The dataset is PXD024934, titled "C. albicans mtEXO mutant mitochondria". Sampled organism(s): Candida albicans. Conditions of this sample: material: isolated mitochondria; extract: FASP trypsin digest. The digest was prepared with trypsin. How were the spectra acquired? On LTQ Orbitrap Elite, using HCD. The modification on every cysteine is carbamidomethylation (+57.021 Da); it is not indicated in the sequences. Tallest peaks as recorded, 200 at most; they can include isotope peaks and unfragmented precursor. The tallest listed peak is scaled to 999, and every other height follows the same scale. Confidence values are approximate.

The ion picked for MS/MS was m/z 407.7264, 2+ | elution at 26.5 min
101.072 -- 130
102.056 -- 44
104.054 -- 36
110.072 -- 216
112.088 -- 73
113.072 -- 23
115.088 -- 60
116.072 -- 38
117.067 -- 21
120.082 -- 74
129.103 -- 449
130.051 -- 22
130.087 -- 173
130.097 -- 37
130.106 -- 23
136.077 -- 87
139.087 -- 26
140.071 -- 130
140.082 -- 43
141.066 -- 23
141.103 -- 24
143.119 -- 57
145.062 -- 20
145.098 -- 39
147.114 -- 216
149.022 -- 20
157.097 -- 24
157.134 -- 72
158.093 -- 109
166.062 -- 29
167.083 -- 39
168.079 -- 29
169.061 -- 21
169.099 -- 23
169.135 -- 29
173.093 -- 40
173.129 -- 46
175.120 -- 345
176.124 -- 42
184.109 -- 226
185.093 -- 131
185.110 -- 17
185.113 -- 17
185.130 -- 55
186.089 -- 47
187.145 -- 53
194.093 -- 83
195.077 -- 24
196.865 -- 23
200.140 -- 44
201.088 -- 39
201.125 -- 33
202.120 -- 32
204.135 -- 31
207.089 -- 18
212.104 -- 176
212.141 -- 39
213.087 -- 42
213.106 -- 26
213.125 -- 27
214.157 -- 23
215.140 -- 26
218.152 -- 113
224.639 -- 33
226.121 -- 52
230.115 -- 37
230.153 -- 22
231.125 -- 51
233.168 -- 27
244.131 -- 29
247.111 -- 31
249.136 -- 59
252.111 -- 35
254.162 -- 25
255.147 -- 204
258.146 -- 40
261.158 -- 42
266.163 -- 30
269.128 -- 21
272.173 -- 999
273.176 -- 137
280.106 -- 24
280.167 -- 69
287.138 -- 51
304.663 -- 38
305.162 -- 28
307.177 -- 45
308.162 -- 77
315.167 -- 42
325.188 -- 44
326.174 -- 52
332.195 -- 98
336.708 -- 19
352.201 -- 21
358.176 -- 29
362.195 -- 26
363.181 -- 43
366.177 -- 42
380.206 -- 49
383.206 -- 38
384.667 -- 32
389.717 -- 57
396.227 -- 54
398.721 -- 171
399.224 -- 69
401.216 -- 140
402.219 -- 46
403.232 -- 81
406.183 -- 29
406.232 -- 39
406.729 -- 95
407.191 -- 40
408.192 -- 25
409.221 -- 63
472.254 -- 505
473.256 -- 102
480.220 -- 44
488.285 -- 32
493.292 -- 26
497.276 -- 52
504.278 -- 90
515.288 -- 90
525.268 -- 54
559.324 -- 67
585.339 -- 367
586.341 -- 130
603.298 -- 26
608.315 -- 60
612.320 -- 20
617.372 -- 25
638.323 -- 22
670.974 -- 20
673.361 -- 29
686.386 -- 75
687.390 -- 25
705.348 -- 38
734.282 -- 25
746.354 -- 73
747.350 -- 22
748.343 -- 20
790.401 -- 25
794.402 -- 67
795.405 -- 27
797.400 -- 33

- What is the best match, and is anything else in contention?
  QTLAEPR
Estimated confidence: secure
Runners-up: none close

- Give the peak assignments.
  y2 at 272.173, y4 at 472.254, y5 at 585.339, y1 at 175.120, y2-NH3 at 255.147, b2-H2O at 212.104, parent-H2O^2 at 398.721, y3 at 401.216, y2 M+1 at 273.176, a1 at 101.072, y5 M+1 at 586.341, y1-NH3 at 158.093, y4 M+1 at 473.256, y6 at 686.386, immonium R-NH3 at 112.088, int. LA-CO at 157.134, parent-H2O^2 M+1 at 399.224, int. LA at 185.130, b4-H2O at 396.227, b5-H2O at 525.268, int. TL-CO at 187.145, b3-NH3 at 326.174, y3 M+1 at 402.219, b3-H2O at 325.188, immonium E at 102.056, y1 M+1 at 176.124, b2-NH3 at 213.087, int. AE-CO at 173.093, int. AE at 201.088, y3-H2O at 383.206, b2 at 230.115, a2 at 202.120, int. TL at 215.140, b2-H2O M+1 at 213.106, y2-H2O at 254.162, y6 M+1 at 687.390